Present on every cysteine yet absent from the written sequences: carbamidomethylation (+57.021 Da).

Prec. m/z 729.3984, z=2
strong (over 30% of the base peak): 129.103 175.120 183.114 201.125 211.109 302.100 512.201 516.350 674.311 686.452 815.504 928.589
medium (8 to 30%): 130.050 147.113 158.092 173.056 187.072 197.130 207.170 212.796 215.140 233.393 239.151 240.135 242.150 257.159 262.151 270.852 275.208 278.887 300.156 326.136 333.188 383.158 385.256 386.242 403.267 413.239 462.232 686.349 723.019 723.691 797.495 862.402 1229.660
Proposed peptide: EVDGEIEAVLQKK, 99%
Chemical formula: C63H108N16O23; Theoretical neutral mass: 1456.7773 Da; Precursor mass error: +3.4 ppm; Intensity explained: 67%; Source protein: Nuclear valosin-containing protein-like (NVL, O15381); Organism: Homo sapiens; Order not fixed by the main ion series: E1-V2, D3-E5, A8-V9
Peaks accounted for: 815.504 -> y7, 302.100 -> DGE internal, 201.125 -> a2, 686.452 -> y6, 928.589 -> y8, 516.350 -> y4, 211.109 -> b2-H2O, 129.103 -> y1-H2O, 512.201 -> b5-H2O, 187.072 -> GE internal, 383.158 -> b4-H2O, 797.495 -> y7-H2O, 1229.660 -> y11, 275.208 -> y2, 403.267 -> y3, 326.136 -> b3-H2O, 385.256 -> y3-H2O, 242.150 -> LQ internal, 386.242 -> y3-NH3, 300.156 -> GEI internal, 413.239 -> IEAV internal, 173.056 -> DG internal, 257.159 -> QK internal, 147.113 -> y1

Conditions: This one is from Homo sapiens. The method of fragmentation was HCD.